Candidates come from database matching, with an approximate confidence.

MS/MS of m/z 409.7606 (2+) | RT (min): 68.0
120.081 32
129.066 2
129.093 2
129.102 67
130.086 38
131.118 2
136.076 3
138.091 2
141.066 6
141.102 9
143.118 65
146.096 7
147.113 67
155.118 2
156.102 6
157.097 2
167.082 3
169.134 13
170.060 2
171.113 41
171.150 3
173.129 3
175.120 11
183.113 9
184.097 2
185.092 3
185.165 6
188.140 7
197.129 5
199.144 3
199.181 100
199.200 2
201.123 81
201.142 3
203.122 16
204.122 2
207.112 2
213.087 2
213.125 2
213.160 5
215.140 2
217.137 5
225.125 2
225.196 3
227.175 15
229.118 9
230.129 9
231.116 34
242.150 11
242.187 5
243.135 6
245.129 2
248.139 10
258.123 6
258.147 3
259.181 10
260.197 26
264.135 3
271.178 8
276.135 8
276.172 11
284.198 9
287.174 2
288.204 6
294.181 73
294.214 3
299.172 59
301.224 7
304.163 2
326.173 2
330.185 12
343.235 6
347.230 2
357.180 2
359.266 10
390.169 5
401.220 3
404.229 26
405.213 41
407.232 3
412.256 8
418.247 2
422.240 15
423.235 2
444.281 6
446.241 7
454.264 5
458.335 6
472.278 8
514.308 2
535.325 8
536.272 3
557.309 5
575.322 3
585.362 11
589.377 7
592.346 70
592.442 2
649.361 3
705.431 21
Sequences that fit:
#1 LLGLQFK - 98%
Modifications: none | Chemical formula: C40H67N9O9 | Precursor mass error: +0.6 ppm | Bonds covered: 6 of 6 | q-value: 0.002 | Source protein: L-threonine aldolase, low-specificity (ltaE, Q73RT0) | Protein positions: 242-248 | Residues whose order the peaks leave open: none
Peak identities:
m/z 147.113: y1
m/z 294.181: y2
m/z 422.240: y3
m/z 535.325: y4
m/z 592.346: y5
m/z 705.431: y6
m/z 227.175: b2
m/z 284.198: b3
m/z 129.102: y1-H2O
m/z 130.086: y1-NH3
m/z 276.172: y2-H2O
m/z 404.229: y3-H2O
m/z 405.213: y3-NH3
m/z 575.322: y5-NH3
m/z 199.181: a2
m/z 299.172: internal-GLQ
m/z 412.256: internal-LGLQ
m/z 446.241: internal-GLQF
m/z 120.081: imm. F

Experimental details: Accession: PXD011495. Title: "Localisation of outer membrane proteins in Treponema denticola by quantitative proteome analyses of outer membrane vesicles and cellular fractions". Origin (species): Treponema denticola ATCC 35405. Experimental condition: strain: ATCC 35405. Enzymatic digestion was performed using trypsin. Instrument: Q Exactive (fragmentation by HCD).